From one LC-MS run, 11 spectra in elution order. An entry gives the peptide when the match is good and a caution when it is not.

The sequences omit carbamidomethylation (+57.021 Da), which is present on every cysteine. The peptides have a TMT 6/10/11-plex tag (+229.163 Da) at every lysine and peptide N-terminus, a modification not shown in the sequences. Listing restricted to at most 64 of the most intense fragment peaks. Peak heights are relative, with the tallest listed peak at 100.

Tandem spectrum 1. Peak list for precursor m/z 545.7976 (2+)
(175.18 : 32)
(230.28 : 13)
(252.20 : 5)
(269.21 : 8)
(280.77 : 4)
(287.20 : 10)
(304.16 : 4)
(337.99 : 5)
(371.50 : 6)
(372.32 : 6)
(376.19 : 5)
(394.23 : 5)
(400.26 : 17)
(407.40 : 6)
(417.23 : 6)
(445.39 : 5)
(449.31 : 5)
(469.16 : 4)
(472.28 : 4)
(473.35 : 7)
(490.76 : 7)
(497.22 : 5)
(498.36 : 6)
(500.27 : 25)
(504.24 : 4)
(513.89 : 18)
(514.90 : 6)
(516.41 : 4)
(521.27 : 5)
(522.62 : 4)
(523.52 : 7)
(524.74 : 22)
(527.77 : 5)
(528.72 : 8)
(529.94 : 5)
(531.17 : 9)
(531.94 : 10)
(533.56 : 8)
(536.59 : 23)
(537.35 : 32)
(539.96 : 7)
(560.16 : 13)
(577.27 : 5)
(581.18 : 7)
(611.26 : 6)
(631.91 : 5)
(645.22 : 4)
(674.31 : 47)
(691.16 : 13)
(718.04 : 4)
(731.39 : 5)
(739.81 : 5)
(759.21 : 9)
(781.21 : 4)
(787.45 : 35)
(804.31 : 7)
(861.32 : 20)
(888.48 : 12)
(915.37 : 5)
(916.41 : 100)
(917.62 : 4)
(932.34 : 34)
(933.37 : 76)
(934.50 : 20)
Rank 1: GLCNLER
Estimated probability: 90%
Modifications: only the fixed ones; Molecular formula: C42[13C]4H80N13[15N]O14S; Share of listed intensity explained: 41%; Organism: Paratrimastix pyriformis
Fragment annotation:
ion	m/z
y1 +R	175.18
y2 +E	304.16
y3 +L	417.23
y4 +N	531.17
y5 +C	691.16
y6 +L	804.31
b1 +G	287.20
b2 +L	400.26
b3 +C	560.16
b4 +N	674.31
b5 +L	787.45
b6 +E	916.41
a2	372.32
a6	888.48
p-H2O^2	536.59

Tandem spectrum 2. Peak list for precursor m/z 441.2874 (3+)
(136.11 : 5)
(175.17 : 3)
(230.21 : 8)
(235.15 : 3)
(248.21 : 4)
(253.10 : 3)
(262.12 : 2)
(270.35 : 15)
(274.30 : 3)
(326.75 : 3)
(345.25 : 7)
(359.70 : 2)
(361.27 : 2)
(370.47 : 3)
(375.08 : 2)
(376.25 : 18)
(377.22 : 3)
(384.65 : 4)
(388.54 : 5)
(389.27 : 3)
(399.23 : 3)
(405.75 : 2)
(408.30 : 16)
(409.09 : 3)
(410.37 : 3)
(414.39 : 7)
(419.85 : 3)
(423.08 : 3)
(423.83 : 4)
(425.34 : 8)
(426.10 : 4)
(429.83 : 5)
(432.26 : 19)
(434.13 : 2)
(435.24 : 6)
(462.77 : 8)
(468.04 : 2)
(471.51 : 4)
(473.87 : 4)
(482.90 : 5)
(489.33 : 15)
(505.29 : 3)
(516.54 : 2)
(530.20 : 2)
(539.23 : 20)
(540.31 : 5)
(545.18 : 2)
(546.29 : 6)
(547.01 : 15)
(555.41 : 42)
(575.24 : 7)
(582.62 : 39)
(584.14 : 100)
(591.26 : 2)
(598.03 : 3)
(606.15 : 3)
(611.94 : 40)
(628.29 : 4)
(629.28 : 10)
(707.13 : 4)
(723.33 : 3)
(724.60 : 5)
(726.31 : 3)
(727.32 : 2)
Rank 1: no confident match

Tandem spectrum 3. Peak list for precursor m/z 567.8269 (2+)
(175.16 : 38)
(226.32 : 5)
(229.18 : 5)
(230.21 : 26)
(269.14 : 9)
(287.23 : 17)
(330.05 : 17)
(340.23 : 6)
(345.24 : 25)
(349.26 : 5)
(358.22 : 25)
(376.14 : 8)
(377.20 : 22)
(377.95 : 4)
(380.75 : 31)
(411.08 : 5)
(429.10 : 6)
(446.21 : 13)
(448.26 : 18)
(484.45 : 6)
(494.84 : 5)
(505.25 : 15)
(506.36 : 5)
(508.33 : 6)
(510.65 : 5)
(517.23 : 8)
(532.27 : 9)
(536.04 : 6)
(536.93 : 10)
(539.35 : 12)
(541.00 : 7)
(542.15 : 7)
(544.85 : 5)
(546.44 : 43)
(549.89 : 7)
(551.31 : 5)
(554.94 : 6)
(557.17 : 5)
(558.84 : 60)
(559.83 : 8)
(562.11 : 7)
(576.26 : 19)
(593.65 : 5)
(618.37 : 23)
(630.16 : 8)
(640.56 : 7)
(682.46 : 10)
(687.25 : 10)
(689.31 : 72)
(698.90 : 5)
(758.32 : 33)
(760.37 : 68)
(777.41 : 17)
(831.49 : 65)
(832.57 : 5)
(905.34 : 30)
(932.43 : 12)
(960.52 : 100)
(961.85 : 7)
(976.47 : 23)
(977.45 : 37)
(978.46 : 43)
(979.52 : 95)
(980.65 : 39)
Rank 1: FAQLAAER
Estimated probability: 70%
Alternatives: GAFLAAAER (20%)
Fragment annotation, taking the likeliest candidate:
ion	m/z
y1 +R	175.16
y4 +AAE	446.21
y6 +QL	687.25
y7 +A	758.32
b1 +F	377.20
b2 +A	448.26
b3 +Q	576.26
b4 +L	689.31
b5 +A	760.37
b6 +A	831.49
b7 +E	960.52
y3-NH3	358.22
y4-NH3	429.10
y5-NH3	542.15
a1	349.26
p-H2O^2	558.84
b6 iso1	832.57

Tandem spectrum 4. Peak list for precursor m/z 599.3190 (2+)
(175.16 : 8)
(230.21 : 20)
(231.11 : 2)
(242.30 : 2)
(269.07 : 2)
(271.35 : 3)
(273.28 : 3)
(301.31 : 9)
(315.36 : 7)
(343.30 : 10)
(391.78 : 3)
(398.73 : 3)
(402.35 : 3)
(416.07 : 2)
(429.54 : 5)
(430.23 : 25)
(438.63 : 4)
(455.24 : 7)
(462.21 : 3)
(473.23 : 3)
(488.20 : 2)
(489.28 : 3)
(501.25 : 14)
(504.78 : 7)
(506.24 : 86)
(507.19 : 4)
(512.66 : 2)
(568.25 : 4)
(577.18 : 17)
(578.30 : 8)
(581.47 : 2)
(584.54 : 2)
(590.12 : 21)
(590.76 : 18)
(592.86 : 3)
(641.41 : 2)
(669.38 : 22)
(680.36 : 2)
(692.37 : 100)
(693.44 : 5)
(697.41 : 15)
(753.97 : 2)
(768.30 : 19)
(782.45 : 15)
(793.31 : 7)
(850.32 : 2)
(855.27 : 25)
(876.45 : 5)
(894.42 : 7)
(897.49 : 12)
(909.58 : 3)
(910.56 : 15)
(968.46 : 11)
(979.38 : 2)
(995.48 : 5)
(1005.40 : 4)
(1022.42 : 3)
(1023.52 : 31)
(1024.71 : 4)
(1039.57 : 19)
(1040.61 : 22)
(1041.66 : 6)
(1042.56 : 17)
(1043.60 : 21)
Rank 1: ISFDTTER
Estimated probability: 98%
Modifications: only the fixed ones; Molecular formula: C49[13C]4H85N12[15N]O18; Share of listed intensity explained: 53%; Organism: Paratrimastix pyriformis
Fragment annotation:
ion	m/z
y1 +R	175.16
y4 +TTE	506.24
y6 +FD	768.30
y7 +S	855.27
b1 +I	343.30
b2 +S	430.23
b4 +FD	692.37
b5 +T	793.31
b6 +T	894.42
b7 +E	1023.52
y4-H2O	488.20
y4-NH3	489.28
b6-H2O	876.45
b7-H2O	1005.40
a1	315.36
a2	402.35
a7	995.48
p-H2O^2	590.12
y4 iso1	507.19
b4 iso1	693.44
b7 iso1	1024.71

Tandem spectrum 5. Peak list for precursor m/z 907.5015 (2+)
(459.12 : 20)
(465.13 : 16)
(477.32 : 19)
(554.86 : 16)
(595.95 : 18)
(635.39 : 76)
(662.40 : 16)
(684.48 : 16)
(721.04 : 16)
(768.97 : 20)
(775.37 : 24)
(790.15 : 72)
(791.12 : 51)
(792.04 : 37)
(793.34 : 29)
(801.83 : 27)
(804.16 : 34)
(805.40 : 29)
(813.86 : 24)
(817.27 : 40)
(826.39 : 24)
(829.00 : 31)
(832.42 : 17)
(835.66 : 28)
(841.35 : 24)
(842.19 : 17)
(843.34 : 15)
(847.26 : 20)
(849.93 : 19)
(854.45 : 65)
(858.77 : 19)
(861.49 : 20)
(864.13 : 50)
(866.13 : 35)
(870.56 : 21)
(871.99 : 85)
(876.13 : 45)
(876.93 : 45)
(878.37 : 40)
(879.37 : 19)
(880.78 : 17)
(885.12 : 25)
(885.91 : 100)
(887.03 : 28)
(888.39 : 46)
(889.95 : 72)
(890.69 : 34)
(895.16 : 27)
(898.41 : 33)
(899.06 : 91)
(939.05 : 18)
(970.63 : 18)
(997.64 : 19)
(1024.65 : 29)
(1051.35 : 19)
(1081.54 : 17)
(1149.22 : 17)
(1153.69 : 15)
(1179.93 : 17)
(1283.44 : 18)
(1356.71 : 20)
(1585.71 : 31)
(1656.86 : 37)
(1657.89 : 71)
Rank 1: GATTTELFEGTTK
Estimated probability: 40%
Fragment annotation:
ion	m/z
y2 +TK	477.32
y4 +GT	635.39
y7 +LFE	1024.65
y8 +E	1153.69
b3 +GAT	459.12
p-H2O^2	898.41

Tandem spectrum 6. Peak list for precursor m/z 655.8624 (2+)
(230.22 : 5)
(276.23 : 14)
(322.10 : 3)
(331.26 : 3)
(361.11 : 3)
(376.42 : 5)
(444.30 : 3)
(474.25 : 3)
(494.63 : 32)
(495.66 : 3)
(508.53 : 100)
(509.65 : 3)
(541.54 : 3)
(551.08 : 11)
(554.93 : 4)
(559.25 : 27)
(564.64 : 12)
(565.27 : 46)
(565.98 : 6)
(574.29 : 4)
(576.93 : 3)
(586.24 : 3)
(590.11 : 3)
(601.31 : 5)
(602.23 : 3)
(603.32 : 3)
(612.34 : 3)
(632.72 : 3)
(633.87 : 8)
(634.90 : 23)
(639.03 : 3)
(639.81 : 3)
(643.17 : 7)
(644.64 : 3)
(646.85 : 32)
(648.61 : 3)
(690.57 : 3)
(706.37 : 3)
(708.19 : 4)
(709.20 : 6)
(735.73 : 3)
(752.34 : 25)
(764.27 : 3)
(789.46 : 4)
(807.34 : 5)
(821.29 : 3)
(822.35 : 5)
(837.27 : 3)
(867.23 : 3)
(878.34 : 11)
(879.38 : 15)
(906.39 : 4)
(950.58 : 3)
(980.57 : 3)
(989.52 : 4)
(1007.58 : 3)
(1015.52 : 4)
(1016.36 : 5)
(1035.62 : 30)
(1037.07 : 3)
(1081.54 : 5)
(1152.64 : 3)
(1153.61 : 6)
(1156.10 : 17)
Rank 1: not identified

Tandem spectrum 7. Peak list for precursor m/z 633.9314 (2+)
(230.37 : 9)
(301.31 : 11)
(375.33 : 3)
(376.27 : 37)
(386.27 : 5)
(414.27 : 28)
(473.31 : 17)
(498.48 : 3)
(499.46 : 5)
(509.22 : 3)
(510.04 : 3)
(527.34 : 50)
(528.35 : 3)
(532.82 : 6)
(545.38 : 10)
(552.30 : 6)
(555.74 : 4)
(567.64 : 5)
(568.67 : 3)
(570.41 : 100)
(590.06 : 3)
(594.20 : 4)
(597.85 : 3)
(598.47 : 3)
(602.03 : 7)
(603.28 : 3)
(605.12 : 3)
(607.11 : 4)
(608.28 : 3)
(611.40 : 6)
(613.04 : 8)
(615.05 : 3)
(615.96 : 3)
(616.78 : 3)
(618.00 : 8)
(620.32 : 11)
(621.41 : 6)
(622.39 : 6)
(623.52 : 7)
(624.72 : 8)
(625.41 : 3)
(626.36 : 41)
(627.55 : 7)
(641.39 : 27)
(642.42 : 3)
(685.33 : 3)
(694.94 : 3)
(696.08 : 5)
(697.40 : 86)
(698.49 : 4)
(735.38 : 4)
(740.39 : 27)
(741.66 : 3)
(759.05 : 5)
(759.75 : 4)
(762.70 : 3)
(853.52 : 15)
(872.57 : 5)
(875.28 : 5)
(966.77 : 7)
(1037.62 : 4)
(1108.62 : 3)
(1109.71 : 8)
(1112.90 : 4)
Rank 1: ILLGAPPK
Estimated probability: 70%
Fragment annotation:
ion	m/z
y1 +K	376.27
y2 +P	473.31
y3 +P	570.41
y4 +A	641.39
b4	626.36
b5 +A	697.40
y3-H2O	552.30
a4	598.47
p-H2O^2	624.72
b4 iso1	627.55
y4 iso1	642.42

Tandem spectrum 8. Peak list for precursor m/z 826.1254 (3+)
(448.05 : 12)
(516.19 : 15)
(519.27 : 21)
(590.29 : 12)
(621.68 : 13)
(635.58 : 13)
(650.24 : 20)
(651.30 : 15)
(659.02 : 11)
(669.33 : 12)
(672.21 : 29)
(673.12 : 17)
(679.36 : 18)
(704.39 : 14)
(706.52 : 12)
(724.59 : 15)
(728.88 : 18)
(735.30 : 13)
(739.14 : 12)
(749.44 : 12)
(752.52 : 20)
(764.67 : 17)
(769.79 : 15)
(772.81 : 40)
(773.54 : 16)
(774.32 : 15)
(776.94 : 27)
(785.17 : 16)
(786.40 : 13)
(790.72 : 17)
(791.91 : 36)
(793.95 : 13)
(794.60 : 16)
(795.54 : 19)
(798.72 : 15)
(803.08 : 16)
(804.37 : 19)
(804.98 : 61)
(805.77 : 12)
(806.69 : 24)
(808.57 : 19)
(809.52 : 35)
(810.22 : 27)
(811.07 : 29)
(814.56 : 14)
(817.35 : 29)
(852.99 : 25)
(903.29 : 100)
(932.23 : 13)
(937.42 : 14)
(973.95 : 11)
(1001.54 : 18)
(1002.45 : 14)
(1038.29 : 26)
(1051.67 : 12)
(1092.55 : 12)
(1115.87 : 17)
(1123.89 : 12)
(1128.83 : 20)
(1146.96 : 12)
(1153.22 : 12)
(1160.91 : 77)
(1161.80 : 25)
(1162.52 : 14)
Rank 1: no reliable match

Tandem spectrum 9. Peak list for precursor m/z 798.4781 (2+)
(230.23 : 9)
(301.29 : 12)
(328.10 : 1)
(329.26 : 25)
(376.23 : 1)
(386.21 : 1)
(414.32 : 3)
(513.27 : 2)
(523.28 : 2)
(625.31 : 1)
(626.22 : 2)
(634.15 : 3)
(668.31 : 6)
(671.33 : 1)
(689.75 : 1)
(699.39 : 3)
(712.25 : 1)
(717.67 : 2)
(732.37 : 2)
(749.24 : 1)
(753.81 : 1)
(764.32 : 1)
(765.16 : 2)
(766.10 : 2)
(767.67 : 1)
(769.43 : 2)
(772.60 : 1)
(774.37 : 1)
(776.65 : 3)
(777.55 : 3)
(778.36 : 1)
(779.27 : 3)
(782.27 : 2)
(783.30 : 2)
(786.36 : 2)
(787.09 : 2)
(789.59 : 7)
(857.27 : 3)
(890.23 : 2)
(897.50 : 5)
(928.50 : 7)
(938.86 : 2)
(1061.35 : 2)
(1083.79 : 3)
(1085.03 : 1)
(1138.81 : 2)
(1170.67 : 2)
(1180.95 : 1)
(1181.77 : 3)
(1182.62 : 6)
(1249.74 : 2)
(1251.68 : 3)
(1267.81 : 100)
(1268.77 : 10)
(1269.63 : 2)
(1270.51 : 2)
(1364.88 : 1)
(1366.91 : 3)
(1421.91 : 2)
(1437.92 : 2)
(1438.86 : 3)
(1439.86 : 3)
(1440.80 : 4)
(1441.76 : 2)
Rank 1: unidentified

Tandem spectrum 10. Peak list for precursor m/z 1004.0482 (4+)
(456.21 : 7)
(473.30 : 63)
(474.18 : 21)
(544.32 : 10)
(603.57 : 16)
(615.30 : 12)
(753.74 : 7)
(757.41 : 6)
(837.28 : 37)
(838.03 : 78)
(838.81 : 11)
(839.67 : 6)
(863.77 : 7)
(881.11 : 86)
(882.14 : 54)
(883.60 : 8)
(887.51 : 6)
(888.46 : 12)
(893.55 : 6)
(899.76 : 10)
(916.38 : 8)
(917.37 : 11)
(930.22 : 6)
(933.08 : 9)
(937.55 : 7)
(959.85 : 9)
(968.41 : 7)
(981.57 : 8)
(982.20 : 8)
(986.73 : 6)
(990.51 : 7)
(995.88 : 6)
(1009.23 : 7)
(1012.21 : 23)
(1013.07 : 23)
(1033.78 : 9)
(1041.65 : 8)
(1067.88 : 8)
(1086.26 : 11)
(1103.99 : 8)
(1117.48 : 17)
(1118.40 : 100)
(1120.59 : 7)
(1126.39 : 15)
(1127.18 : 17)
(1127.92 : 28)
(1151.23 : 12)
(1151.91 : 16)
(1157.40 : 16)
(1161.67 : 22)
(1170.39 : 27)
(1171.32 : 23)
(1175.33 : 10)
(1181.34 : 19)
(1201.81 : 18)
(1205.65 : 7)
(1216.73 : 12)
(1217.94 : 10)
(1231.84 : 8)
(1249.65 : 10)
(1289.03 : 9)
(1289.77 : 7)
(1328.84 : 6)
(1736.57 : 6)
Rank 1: YPHLFAGALASSAPVLAKEDYPEYFDVVQK
Estimated probability: 20%
Alternatives: ANPRFWNSLVGASPRHPPLPPSSTIAGSGASAEPK picked at isotope +1 (5%)
Fragment annotation, taking the likeliest candidate:
ion	m/z
y3 +VQK	603.57
y12^2	881.11
y15^2 +LAK	1151.91
y19^2	1328.84
b5	887.51
b18^2	1127.18
b18-H2O^2	1118.40
b20^2 or y17^2	1249.65

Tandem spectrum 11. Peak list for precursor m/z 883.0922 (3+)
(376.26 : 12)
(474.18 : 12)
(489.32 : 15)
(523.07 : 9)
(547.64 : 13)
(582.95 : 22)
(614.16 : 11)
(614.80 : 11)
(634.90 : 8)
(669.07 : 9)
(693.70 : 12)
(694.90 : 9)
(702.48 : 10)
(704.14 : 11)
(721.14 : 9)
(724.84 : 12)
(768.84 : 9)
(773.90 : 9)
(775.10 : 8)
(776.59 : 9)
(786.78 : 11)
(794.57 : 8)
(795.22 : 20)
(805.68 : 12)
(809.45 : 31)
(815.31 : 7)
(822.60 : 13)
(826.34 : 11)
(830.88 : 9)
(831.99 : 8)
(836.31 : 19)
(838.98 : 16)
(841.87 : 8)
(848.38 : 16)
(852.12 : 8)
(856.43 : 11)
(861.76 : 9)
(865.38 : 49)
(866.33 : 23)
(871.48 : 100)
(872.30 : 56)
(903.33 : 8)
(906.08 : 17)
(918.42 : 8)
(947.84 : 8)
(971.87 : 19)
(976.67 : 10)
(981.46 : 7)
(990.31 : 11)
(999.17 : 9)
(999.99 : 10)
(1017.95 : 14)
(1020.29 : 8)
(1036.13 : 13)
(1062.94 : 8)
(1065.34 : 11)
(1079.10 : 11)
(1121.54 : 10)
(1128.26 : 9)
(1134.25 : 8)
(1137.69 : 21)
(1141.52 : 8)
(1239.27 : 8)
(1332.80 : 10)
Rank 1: not identified

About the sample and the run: Sample species: Paratrimastix pyriformis. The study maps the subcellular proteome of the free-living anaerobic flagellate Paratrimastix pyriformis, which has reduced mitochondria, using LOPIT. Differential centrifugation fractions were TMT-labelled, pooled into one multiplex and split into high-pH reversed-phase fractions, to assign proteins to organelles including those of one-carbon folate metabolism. Experimental condition: material: cells; tmt channels: differential centrifugation subcellular fractions (LOPIT). Protease used: trypsin. Acquired on Orbitrap Fusion with CID. Expect fragment mass errors of up to 0.5 m/z.